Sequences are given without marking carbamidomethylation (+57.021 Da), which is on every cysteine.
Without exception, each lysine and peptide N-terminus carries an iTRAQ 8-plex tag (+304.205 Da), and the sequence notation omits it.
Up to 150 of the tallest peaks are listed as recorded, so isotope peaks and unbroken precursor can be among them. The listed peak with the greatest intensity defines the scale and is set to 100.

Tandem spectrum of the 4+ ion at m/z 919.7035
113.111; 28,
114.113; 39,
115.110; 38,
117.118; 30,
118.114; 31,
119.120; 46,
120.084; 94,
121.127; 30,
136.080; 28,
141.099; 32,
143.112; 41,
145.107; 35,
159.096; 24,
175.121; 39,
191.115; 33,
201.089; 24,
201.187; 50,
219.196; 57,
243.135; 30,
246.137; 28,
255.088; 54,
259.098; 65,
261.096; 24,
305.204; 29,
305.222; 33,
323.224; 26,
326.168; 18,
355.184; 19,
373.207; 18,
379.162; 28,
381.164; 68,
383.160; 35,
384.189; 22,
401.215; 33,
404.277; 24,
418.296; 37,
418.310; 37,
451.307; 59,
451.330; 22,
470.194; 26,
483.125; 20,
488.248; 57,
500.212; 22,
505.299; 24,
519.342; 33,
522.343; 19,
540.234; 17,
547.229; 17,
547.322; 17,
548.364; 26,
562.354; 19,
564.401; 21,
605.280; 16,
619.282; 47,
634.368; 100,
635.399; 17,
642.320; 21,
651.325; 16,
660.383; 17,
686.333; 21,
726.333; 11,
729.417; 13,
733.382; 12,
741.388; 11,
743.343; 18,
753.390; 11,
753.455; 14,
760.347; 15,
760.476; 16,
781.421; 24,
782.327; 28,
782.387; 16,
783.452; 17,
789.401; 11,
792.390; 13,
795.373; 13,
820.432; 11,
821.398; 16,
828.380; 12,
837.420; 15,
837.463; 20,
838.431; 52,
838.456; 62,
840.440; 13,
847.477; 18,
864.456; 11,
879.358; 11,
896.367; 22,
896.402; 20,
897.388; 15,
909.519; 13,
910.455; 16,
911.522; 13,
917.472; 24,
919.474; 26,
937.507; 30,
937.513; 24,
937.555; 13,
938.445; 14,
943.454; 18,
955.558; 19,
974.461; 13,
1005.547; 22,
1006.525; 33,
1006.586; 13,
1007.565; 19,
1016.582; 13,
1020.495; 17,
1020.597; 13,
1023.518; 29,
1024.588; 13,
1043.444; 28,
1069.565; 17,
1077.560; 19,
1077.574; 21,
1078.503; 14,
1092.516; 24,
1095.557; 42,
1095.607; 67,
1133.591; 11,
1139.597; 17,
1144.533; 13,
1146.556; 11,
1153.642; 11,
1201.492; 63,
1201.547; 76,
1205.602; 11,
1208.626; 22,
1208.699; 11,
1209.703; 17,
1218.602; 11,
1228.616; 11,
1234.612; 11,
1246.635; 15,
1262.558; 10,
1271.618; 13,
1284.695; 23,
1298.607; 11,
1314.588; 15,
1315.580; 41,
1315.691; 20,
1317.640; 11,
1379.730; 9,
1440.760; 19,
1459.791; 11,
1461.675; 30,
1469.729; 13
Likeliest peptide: ITDFGVSAIMESTSGQANTFIGTFNYMSPER - high
PTMs: only the fixed ones
Formula: C154[13C]7H247N40[15N]O53S2
Precursor error: +8.4 ppm
Bonds covered: 17 of 30
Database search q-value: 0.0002
Precursor neutral mass: 3674.785 Da
Residues whose order the peaks leave open: F4-G5, S7-A8, M10-G15, Q16-T19, G22-T23, N25-Y26, P29-E30
Peak assignments: 113.111 -> tag reporter, 114.113 -> tag reporter, 115.110 -> tag reporter, 117.118 -> tag reporter, 118.114 -> tag reporter, 119.120 -> tag reporter, 175.121 -> y1, 383.160 -> y6-NH3^2+, 384.189 -> y3-NH3, 401.215 -> y3, 418.296 -> b1, 488.248 -> y4, 519.342 -> b2, 619.282 -> y5, 634.368 -> b3, 838.456 -> b5, 879.358 -> y7-NH3, 896.402 -> y7, 937.513 -> b6, 938.445 -> y16^2+, 1043.444 -> y8, 1077.574 -> b8-H2O, 1095.607 -> b8, 1201.547 -> y10, 1208.699 -> b9, 1314.588 -> y11, 1461.675 -> y12

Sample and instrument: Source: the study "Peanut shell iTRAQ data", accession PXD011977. Taxon: Arachis hypogaea. Recorded for this sample: run type: fraction series; material: shell; extract: high-pH reversed-phase peptide fraction; itraq channels: mixed treatment conditions. Digest: trypsin. Spectra were acquired on TripleTOF 5600.